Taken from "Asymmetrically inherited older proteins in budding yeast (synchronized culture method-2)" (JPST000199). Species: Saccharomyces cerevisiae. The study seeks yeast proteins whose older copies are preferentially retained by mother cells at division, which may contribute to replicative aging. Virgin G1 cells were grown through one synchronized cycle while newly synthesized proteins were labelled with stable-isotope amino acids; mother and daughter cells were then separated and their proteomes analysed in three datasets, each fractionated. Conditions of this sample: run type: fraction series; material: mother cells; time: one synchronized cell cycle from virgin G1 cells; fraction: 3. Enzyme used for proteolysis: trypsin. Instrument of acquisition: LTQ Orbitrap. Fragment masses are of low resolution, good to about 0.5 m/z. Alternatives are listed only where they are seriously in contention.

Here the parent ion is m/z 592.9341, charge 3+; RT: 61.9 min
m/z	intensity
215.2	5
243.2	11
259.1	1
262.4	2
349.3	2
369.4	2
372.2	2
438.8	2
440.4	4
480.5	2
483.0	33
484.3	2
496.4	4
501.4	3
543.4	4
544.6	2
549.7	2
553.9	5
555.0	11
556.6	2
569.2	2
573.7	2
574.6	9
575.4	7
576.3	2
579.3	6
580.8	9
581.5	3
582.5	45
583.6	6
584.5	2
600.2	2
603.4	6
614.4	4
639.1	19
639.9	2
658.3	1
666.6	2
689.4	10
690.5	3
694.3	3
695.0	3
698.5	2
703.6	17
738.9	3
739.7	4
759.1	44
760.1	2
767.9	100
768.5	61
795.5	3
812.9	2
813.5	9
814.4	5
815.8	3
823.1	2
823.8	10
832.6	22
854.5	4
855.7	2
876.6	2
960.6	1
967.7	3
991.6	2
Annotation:
| m/z | ion |
|---|---|
| 369.4 | y3 |
| 440.4 | y4 |
| 603.4 | y5 |
| 438.8 | y7(2+) |
| 991.6 | y8 |
| 496.4 | y8(2+) |
| 553.9 | y9(2+) |
| 582.5 | y10(2+) |
| 639.1 | y11(2+) |
| 703.6 | y12(2+) |
| 767.9 | y13(2+) |
| 832.6 | y14(2+) |
| 243.2 | b2 |
| 501.4 | b4 |
| 614.4 | b5 |
| 759.1 | y13-H2O(2+) |
| 215.2 | a2 |
| 823.8 | y14-H2O(2+) or y14-NH3(2+) |
What it could be:
* IEEELGDDC[+57.0215]IYAGHR (0.99)
PTMs: carbamidomethylation on C9
Monoisotopic mass: 1775.7785 Da
Precursor error: +1.1 ppm
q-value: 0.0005
Residues the ladder does not order: C9-I10, G13-R15